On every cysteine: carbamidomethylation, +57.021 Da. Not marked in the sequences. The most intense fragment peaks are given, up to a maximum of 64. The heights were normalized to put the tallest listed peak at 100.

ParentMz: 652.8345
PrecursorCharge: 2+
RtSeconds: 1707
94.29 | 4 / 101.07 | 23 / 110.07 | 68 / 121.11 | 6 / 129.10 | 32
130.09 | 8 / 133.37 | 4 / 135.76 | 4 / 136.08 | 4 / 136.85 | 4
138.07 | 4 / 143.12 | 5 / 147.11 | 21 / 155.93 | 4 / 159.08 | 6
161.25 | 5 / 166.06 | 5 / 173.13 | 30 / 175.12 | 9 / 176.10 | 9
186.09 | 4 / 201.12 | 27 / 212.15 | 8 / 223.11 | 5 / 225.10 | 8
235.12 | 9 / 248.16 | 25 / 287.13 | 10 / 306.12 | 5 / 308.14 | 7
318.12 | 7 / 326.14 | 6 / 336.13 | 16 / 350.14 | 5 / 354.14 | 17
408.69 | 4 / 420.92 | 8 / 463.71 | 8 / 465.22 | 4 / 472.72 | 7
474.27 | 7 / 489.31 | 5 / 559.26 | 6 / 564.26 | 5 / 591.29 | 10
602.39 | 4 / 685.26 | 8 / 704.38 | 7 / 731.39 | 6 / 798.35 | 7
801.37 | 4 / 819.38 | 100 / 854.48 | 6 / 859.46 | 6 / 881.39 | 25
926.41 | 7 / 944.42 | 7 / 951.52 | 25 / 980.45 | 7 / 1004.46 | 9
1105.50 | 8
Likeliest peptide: ESHPHDIQITK
Estimated probability: 99%
Intensity explained: 45%; Cleavages seen: 7 of 10; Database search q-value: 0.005; Neutral mass: 1303.654 Da
Fragment ions:
Imm-H 110.07
y1-H2O 129.10
y8 951.52
y2 248.16
Imm-Q 101.07
y1 147.11
b3 354.14
b3-H2O 336.13
int(PHDIQ) 591.29
b8-H2O++ 463.71
y1-NH3 130.09
b6-H2O 685.26
b8 944.42
b8++ 472.72
b8-H2O 926.41
b7-H2O 798.35
a3 326.14
y7 854.48
int(PHD) 350.14
y4 489.31
y5 602.39
b7++ 408.69

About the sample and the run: Experimental condition: organism: human gut metagenome; material: feces. The enzyme used for digestion was trypsin. MS/MS acquired on Q Exactive HF.